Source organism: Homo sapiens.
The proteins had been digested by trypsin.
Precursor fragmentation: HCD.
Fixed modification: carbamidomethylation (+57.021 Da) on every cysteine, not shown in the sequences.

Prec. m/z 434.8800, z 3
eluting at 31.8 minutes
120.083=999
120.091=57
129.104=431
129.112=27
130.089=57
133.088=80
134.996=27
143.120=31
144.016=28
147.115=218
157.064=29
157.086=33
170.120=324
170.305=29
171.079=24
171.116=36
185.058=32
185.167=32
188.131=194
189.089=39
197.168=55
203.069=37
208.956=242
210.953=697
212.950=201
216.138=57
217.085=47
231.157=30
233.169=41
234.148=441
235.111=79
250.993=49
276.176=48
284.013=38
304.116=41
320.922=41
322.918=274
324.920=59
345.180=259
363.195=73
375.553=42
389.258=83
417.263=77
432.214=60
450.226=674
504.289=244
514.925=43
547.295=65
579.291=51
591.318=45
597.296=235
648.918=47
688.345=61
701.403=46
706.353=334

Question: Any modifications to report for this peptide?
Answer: No, nothing to report.

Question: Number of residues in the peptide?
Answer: The peptide has 11 residues.

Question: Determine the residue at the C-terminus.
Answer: Lysine, i.e. K.

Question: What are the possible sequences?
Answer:
1) KFIDSDFSESK (90%)

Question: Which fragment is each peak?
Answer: [(120.083, "immonium F"), (129.104, "y1-H2O"), (130.089, "y1-NH3"), (147.115, "y1"), (185.058, "int. DS-H2O"), (189.089, "int. SE-CO"), (203.069, "int. DS"), (216.138, "y2-H2O"), (217.085, "int. SE"), (234.148, "y2"), (235.111, "int. FS"), (276.176, "b2"), (304.116, "int. SES"), (345.180, "y3-H2O"), (363.195, "y3"), (389.258, "b3"), (432.214, "y4-H2O"), (450.226, "y4"), (504.289, "b4"), (579.291, "y5-H2O"), (591.318, "b5"), (597.296, "y5"), (688.345, "b6-H2O"), (706.353, "b6")]

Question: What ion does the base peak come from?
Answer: The signal at m/z 120.083 is annotated immonium F: the immonium ion of phenylalanine.